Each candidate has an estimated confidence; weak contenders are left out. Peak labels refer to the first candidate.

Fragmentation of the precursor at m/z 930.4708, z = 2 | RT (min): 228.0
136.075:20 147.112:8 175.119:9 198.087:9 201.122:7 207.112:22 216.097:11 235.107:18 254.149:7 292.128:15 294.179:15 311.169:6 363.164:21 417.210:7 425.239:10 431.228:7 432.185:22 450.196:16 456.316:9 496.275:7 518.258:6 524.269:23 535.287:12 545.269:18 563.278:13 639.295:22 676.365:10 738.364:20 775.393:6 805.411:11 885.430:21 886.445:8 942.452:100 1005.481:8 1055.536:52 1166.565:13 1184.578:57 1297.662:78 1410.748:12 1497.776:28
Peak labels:
147.112 → y1
294.179 → y2
524.269 → y4
639.295 → y5
738.364 → y6
885.430 → y7
942.452 → y8
1055.536 → y9
1184.578 → y10
1297.662 → y11
1410.748 → y12
1497.776 → y13
235.107 → b2
363.164 → b3
450.196 → b4
563.278 → b5
676.365 → b6
805.411 → b7
1166.565 → y10-H2O
886.445 → y15-NH3++
432.185 → b4-H2O
545.269 → b5-H2O
207.112 → a2
535.287 → a5
198.087 → int QS-H2O
201.122 → int SL
216.097 → int QS
292.128 → int YQ
136.075 → immonium Y
ID: AYQSLLELGFVDTEFK [99%]
Precursor error: -4.4 ppm; Intensity explained: 89%; Bond coverage: 13 of 15; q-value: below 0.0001; Neutral mass: 1858.927 Da

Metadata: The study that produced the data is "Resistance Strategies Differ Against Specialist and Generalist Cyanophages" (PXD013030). Recorded for this sample: organism: Synechococcus; treatment: cyanophage infection. Protease: trypsin. Mass spectrometer: Q Exactive. Fragmentation method: HCD.